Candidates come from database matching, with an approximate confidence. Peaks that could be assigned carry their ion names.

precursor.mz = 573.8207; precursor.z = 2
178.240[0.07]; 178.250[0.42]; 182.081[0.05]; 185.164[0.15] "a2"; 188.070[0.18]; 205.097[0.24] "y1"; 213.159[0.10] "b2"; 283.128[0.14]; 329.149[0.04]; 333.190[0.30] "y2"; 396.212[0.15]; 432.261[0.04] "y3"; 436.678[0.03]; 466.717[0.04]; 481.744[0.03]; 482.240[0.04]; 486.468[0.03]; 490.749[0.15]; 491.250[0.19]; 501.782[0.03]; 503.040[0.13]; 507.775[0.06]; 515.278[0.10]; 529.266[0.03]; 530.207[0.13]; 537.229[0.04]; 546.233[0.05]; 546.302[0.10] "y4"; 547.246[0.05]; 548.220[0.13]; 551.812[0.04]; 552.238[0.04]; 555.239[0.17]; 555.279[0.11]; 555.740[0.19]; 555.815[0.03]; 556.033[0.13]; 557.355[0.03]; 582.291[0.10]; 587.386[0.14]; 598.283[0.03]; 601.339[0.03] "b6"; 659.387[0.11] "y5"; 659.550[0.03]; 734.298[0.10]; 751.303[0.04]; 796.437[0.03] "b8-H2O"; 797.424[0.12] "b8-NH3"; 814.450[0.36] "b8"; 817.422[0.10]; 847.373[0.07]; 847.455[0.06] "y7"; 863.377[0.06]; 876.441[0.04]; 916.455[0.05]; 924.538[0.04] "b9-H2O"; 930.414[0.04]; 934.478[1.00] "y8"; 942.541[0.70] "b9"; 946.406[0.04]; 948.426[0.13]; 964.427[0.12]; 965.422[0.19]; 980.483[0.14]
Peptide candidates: {"IVSGMLNVKW": "99%"}
Modified residues: none
Molecular formula: C53H87N13O13S
Mass error: +0.1 ppm
Cleavages seen: 7 of 9
Source protein: Translocon-associated protein subunit beta (SSR2, P43308)
Position in protein: 71-80
Neutral mass: 1145.627 Da
Order not shown by the fragments: I1-V2, G4-M5

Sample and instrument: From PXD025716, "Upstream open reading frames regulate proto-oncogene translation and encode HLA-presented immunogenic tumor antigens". The sample analysed here came from Homo sapiens. Sample details: material: CD34-enriched hematopoietic progenitor cells from mobilized blood; clinical group: benign (no hematological malignancy); extract: HLA class I peptides (W6/32 immunoaffinity); method: nano-LC-MS/MS, Orbitrap Fusion Lumos, CID, positive. No protease was used to prepare these peptides. Tandem mass spectra were obtained by CID.